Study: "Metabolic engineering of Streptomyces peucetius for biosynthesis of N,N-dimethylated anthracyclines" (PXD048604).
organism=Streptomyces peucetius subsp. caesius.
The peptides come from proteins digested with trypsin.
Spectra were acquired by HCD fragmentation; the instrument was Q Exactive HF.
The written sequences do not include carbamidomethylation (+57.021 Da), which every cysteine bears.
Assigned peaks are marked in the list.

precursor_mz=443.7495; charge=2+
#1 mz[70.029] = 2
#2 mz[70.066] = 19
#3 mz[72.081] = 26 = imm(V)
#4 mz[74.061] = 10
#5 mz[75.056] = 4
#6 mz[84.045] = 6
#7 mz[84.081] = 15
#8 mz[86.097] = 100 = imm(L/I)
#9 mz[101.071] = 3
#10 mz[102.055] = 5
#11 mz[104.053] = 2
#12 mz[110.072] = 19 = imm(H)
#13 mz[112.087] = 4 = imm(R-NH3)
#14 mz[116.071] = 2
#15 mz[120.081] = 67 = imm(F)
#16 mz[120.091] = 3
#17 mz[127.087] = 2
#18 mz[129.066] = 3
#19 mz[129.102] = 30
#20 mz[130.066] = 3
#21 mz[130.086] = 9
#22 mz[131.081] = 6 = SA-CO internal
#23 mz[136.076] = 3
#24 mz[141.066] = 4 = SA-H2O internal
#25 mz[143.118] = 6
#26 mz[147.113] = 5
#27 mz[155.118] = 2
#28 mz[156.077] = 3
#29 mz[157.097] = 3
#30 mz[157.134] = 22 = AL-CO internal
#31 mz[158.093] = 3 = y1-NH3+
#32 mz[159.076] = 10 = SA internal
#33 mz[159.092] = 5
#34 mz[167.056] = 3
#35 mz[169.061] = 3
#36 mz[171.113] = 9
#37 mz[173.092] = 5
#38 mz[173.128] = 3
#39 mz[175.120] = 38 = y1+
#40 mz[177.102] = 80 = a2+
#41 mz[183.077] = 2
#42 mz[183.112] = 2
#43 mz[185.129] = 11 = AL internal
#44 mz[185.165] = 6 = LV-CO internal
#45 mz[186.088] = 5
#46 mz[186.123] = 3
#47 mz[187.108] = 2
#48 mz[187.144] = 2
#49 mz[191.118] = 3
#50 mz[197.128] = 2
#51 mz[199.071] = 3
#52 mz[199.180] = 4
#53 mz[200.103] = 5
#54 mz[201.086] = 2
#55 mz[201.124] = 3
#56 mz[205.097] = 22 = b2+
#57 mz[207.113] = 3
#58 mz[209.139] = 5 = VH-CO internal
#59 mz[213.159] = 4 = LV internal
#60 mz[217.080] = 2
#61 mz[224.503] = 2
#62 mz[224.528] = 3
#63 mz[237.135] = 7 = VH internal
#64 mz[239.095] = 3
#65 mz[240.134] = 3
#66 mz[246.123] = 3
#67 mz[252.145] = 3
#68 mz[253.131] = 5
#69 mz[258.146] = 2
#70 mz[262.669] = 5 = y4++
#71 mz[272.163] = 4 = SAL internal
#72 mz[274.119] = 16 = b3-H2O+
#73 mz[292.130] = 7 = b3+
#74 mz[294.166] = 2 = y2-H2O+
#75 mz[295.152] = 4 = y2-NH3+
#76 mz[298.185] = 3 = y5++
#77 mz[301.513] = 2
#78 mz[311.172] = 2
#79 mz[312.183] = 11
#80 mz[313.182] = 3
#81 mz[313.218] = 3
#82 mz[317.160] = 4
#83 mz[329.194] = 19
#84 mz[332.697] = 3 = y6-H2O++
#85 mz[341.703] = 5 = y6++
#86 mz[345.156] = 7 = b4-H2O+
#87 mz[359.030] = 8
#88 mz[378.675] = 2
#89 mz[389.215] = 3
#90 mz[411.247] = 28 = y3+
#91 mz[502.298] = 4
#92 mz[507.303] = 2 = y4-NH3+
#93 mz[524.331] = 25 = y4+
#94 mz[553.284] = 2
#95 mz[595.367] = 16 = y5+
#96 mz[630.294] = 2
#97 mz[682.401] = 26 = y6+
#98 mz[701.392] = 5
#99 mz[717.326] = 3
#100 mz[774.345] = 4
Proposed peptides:
1. GFSALVHR (almost certain, 99%)
Mods: none; Formula: C40H63N13O10; Theoretical neutral mass: 885.4821 Da; Mass error: +2.7 ppm; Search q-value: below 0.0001; Order not shown by the fragments: G1-F2, V6-H7